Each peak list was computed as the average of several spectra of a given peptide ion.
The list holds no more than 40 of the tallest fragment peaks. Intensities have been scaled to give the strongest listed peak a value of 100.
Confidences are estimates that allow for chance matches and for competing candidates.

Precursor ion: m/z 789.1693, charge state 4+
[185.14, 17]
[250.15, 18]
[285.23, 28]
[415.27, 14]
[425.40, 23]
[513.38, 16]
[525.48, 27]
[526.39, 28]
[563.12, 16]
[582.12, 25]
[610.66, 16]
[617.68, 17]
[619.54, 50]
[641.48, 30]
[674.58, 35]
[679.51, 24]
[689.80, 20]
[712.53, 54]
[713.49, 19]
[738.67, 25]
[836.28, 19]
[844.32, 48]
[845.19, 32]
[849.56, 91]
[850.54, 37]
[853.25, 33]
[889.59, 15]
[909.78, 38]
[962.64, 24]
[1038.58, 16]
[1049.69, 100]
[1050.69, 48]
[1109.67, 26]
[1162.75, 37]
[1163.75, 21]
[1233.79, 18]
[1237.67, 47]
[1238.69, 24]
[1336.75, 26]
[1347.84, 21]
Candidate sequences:
- VANYPIHQDAQVLQTQNAISIHAQQLPR: 99%
Mods: none
Molecular formula: C138H221N43O42
Calculated monoisotopic mass: 3152.6479 Da
Backbone bonds with an ion: 16 of 27
Residues whose order the peaks leave open: V1-N3, Y4-D9, T15-Q16, Q25-R28
Explained peaks:
y4	513.38
y5	641.48
y6	712.53
y7	849.56
y7++	425.40
y8	962.64
y9	1049.69
y9++	525.48
y10	1162.75
y10++	582.12
y11	1233.79
y11++	617.68
y12	1347.84
y12++	674.58
y14+++	526.39
y15++	853.25
y16++	909.78
b3	285.23
b9	1038.58
b10	1109.67
b11	1237.67
b11++	619.54
b12	1336.75
y13++ or y20-H2O+++	738.67
y6 13C	713.49
y7 13C	850.54
y9 13C	1050.69
y10 13C	1163.75
b11 13C	1238.69

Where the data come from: Species of origin: Zea mays. Precursor fragmentation: HCD. Fragment masses are of low resolution, good to about 0.5 m/z.